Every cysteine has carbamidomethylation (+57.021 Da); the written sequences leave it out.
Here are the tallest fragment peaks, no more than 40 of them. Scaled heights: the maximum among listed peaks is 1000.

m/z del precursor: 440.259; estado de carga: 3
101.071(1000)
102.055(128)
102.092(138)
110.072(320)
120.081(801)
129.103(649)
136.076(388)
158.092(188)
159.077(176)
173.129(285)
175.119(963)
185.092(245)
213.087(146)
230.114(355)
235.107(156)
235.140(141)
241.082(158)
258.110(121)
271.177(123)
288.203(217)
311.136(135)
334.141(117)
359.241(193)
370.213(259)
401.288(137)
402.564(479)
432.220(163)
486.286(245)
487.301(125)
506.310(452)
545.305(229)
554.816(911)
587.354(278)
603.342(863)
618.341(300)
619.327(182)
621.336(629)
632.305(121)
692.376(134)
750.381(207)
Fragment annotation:
m/z 175.119: y(1) +R
m/z 288.203: y(2) +L
m/z 401.288: y(3) +L
m/z 587.354: y(5) +GE
m/z 486.286: y(8)²⁺ +RID
m/z 554.816: y(9)²⁺ +H
m/z 370.213: y(9)³⁺
m/z 603.342: y(10)²⁺ +P
m/z 402.564: y(10)³⁺
m/z 158.092: y(1)-NH3
m/z 271.177: y(2)-NH3
m/z 102.055: imm(E)
m/z 110.072: imm(H)
Peptide candidates:
- IPHRIDGELLR	very high
PTMs: none | Elemental formula: C58H99N19O16 | Monoisotopic mass: 1317.7517 Da | Cleavages seen: 7 of 10 | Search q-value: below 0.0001 | Neutral mass: 1317.755 Da

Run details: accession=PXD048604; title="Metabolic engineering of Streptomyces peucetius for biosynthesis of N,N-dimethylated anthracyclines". Source species: Streptomyces peucetius subsp. caesius. Digestion: trypsin. The instrument in this experiment was Q Exactive HF; ions were fragmented by HCD.